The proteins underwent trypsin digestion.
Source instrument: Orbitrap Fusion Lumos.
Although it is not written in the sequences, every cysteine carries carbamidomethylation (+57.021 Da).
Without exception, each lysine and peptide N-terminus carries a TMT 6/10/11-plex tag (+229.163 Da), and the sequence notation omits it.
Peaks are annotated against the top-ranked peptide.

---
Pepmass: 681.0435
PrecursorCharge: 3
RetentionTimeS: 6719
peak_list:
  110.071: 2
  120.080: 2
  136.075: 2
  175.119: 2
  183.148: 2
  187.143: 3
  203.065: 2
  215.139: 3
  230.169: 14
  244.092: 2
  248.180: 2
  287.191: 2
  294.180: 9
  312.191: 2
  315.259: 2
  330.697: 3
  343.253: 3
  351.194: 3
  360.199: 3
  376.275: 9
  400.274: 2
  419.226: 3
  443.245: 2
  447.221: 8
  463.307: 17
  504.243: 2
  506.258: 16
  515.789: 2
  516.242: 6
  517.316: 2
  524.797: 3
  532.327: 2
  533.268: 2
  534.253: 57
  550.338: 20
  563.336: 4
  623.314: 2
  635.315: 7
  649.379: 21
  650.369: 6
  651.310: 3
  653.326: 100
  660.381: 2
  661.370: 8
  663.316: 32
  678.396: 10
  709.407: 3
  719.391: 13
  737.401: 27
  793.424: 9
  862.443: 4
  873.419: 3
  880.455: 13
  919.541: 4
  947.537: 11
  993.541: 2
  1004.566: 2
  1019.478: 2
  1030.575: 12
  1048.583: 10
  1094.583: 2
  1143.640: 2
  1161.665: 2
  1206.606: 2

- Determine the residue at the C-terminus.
  Residue: lysine (K).

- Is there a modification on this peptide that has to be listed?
  Modifications to report: none.

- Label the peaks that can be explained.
  m/z 376.275: y_1 +K
m/z 463.307: y_2 +S
m/z 550.338: y_3 +S
m/z 678.396: y_4 +Q
m/z 793.424: y_5 +D
m/z 880.455: y_6 +S
m/z 993.541: y_7 +L
m/z 1094.583: y_8 +T
m/z 343.253: b_1 +I
m/z 400.274: b_2 +G
m/z 563.336: b_3 +Y
m/z 650.369: b_4 +S
m/z 737.401: b_5 +S
m/z 947.537: b_7 +PL
m/z 1048.583: b_8 +T
m/z 1161.665: b_9 +L
m/z 532.327: y_3-H2O
m/z 660.381: y_4-H2O
m/z 661.370: y_4-NH3
m/z 330.697: y_4-H2O(2+)
m/z 862.443: y_6-H2O
m/z 719.391: b_5-H2O
m/z 1030.575: b_8-H2O
m/z 315.259: a_1
m/z 709.407: a_5
m/z 919.541: a_7
m/z 294.180: internal PLT-H2O
m/z 312.191: internal PLT
m/z 136.075: immonium Y
m/z 230.169: cleaved tag

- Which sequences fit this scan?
  IGYSSPLTLSDQSSK (0.99)

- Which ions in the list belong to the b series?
  b1, b2, b3, b4, b5, b7, b8 and b9.

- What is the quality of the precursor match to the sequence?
  Referenced to the computed m/z of 681.0454, the error is -2.8 ppm.

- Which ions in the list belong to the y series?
  y1, y2, y3, y4, y5, y6, y7 and y8.